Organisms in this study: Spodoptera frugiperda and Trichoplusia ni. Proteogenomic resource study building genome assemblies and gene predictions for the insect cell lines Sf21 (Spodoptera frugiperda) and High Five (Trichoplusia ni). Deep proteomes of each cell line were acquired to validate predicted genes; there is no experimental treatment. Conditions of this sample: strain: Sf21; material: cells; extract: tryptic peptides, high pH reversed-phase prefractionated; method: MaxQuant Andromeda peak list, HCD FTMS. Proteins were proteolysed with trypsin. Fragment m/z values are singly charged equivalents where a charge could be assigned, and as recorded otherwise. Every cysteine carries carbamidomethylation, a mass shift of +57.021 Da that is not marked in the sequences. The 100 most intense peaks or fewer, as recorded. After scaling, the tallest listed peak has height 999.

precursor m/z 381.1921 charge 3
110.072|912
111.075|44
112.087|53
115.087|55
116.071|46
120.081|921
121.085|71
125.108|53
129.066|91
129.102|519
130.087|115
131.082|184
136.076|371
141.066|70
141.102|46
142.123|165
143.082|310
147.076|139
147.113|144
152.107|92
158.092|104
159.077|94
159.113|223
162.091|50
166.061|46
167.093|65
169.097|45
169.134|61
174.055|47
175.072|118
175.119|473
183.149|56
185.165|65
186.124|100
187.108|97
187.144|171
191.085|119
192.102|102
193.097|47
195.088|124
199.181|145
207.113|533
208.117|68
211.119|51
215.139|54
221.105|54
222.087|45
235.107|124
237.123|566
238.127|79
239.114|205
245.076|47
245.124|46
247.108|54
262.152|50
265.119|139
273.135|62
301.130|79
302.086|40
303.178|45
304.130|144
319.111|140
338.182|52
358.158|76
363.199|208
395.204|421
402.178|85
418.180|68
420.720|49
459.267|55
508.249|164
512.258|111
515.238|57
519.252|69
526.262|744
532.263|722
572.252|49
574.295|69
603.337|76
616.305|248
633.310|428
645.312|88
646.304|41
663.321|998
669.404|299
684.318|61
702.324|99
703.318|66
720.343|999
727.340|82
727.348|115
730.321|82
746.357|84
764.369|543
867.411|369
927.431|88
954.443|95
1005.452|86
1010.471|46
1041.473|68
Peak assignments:
  175.119 y1
  262.152 y2
  363.199 y3
  526.262 y4
  663.321 y5
  764.369 y6
  927.431 y7
  215.139 b2
  616.305 b5
  158.092 y1-NH3
  245.124 y2-NH3
  508.249 y4-H2O
  645.312 y5-H2O
  746.357 y6-H2O
  1010.471 y8-H2O
  187.144 a2
  402.178 int(YTH)
  110.072 H immonium
  112.087 R-NH3 immonium
  136.076 Y immonium
  111.075 H immonium isotope
Top candidate: LTYTHYTSR, probability 99%
Modifications: none
Elemental formula: C51H76N14O16
Calculated monoisotopic mass: 1140.5564 Da
Intensity explained: 32%
Backbone bonds with an ion: 7 of 8
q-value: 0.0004